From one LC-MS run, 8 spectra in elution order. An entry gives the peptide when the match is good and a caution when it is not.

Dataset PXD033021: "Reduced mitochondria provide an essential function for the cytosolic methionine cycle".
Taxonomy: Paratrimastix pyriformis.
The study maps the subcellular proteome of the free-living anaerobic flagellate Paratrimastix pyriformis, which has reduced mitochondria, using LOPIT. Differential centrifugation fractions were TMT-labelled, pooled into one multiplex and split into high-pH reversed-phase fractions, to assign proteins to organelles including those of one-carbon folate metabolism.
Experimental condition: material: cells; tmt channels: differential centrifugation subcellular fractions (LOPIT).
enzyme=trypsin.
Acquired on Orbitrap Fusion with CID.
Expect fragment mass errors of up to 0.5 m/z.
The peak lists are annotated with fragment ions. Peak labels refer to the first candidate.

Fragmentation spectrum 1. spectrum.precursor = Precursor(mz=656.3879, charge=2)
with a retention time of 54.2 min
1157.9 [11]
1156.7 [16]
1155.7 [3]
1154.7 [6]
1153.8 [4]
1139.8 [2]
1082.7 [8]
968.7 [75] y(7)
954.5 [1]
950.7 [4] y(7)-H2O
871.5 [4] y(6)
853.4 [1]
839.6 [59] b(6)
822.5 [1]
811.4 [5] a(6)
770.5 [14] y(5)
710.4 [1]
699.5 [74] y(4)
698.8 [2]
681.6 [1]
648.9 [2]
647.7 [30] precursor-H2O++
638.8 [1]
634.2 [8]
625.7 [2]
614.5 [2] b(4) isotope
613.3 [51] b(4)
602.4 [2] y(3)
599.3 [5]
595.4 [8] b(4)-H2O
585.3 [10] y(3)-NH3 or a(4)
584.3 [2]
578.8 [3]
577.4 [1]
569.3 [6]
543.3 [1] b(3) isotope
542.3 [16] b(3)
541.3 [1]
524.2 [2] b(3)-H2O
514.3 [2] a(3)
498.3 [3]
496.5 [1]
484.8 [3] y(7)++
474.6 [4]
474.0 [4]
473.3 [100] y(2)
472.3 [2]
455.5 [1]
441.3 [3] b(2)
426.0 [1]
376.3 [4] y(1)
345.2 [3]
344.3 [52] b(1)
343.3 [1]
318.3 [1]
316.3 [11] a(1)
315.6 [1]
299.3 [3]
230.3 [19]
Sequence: [+229.1629]-NPTAPEPK[+229.1629]
Estimated confidence: 99%

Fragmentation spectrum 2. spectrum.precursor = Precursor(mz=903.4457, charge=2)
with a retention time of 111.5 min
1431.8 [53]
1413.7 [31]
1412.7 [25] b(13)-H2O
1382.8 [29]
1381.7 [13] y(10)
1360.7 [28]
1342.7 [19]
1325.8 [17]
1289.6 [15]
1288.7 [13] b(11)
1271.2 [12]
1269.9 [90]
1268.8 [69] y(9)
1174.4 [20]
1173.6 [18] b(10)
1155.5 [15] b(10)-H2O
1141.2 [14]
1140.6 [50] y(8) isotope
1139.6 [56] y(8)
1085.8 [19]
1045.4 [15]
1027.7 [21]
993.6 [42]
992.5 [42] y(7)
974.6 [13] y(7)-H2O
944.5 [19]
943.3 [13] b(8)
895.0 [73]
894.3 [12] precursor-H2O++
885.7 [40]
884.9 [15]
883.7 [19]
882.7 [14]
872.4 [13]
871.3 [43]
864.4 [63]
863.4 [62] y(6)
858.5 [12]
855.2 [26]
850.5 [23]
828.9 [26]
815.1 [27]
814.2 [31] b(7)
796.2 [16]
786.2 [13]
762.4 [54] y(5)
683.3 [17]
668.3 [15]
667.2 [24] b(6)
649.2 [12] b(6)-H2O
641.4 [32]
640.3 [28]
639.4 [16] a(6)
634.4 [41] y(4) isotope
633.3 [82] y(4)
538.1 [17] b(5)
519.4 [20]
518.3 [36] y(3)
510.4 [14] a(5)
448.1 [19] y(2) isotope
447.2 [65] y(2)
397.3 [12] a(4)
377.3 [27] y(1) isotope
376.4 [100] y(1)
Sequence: GFGYIEFETEDAAK[+229.1629]
Estimated confidence: 99%

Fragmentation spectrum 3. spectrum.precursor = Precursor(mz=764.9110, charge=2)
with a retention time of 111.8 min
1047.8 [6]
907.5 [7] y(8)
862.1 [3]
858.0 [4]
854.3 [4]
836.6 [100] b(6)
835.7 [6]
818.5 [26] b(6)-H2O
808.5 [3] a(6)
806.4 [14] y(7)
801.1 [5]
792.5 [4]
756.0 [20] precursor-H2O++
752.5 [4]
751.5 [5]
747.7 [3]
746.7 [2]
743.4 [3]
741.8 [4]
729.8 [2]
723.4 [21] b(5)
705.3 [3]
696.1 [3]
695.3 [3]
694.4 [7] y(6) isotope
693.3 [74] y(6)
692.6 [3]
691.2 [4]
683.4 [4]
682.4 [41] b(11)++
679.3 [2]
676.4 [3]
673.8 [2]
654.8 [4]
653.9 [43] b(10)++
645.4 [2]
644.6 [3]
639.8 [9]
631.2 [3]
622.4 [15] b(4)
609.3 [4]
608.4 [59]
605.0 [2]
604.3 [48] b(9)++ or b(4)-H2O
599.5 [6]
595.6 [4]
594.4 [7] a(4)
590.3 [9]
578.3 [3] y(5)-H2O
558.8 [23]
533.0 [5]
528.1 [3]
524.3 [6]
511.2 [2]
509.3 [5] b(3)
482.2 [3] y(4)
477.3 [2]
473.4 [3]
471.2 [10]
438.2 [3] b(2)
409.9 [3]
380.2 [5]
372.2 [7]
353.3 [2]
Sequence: [+229.1629]-AHALTLPNC[+57.0215]VGF
Estimated confidence: 99%

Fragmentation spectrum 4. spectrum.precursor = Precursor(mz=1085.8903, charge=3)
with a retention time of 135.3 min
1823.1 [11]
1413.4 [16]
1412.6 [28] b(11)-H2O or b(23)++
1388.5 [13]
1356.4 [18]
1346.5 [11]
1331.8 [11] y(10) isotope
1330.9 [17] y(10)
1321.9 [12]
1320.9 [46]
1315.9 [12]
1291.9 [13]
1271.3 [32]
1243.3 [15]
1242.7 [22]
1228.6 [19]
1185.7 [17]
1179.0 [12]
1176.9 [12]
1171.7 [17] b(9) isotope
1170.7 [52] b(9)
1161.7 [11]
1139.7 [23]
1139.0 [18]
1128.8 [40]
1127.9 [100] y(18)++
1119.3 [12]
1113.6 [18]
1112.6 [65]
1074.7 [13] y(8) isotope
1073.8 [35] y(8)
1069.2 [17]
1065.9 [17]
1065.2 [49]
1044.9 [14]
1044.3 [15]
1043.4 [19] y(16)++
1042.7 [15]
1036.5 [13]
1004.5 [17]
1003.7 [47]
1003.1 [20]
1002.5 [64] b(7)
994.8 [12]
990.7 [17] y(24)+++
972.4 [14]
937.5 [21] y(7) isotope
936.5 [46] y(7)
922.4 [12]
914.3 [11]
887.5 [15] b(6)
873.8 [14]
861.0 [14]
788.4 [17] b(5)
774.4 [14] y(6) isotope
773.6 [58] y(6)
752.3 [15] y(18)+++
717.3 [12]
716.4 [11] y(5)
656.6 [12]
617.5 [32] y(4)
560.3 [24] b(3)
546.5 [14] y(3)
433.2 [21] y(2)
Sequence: [+229.1629]-GC[+57.0215]IVEVDPAPYAAW[+3.9949]YEQHYGVALGK[+229.1629]
Estimated confidence: 80%

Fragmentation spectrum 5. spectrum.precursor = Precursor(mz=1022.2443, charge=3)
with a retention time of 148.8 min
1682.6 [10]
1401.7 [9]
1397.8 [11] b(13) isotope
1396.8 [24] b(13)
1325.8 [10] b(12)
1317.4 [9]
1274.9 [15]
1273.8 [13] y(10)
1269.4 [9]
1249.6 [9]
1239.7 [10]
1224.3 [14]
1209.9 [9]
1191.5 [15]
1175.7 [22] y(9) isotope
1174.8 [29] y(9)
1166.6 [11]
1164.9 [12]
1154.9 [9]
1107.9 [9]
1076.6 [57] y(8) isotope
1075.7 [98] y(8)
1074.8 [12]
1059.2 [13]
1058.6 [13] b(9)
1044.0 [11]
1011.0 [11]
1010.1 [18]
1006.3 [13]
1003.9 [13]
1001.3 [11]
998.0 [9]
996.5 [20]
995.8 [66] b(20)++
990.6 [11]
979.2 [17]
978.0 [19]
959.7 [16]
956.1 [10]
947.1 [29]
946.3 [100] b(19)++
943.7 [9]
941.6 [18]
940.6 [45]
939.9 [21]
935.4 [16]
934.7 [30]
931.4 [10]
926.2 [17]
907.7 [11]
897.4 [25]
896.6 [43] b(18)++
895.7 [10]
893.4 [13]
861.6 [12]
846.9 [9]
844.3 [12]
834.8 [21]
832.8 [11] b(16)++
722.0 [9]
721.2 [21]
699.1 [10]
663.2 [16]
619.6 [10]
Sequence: [+229.1629]-GAMPQMAAAPVAAPVAGAVVPGSLPTFK[+229.1629]
Estimated confidence: 90%

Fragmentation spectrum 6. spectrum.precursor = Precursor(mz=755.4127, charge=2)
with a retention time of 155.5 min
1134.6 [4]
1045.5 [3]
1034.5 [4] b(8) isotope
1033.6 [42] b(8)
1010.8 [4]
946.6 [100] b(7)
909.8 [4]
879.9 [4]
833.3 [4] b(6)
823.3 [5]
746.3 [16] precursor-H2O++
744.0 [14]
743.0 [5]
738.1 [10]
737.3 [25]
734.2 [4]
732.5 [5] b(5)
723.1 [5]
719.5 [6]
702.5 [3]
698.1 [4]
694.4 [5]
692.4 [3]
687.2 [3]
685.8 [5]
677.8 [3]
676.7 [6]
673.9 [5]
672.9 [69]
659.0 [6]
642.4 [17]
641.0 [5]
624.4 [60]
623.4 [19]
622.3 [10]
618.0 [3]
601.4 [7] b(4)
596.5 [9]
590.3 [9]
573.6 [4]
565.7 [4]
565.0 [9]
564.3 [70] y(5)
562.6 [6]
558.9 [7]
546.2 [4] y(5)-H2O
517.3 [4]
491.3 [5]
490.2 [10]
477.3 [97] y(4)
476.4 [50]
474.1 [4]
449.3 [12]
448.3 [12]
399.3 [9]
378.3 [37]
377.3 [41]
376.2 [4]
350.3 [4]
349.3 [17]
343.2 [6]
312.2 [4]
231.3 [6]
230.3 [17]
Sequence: [+229.1629]-ASNVMTISPLTF
Estimated confidence: 65%

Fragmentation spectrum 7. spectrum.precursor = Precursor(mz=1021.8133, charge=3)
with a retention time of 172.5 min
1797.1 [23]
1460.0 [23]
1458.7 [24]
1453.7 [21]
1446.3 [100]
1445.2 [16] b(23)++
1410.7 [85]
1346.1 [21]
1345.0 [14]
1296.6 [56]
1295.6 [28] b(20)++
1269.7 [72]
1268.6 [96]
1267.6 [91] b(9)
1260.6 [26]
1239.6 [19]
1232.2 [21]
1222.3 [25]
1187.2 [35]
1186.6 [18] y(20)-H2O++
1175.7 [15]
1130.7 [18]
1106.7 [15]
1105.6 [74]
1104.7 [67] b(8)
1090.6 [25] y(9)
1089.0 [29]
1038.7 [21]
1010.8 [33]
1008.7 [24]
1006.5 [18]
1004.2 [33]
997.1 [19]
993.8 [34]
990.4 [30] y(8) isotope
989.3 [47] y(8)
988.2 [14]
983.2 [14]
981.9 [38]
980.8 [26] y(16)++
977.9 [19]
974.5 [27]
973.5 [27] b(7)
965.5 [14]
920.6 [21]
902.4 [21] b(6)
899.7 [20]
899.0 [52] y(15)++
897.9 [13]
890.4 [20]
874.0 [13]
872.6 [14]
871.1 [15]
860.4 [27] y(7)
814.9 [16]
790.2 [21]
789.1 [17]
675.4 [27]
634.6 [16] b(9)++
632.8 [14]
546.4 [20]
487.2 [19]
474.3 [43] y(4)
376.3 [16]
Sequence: [+229.1629]-LSEDDLAMYPSEMDFTQ[+0.9840]C[+57.0215]LIEVAR
Estimated confidence: 85%

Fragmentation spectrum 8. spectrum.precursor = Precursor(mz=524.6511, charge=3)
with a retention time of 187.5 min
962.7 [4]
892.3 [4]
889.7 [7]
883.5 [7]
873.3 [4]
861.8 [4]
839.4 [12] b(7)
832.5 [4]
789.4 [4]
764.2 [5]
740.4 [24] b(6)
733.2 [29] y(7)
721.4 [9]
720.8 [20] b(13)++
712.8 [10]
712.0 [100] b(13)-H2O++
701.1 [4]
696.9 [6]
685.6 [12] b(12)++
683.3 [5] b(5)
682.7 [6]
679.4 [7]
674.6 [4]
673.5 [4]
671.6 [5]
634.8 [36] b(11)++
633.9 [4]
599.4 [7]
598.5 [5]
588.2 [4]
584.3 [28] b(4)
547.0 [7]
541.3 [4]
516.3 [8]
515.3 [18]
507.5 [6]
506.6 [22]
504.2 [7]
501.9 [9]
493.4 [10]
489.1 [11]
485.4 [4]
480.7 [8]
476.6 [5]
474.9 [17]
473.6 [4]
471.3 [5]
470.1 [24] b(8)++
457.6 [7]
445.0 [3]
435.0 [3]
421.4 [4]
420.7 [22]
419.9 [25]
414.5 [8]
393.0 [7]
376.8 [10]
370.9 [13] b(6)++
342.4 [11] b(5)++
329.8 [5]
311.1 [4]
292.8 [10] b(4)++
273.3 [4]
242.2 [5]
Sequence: [+229.1629]-IAGLVGVVC[+57.0215]GLTAL
Estimated confidence: 90%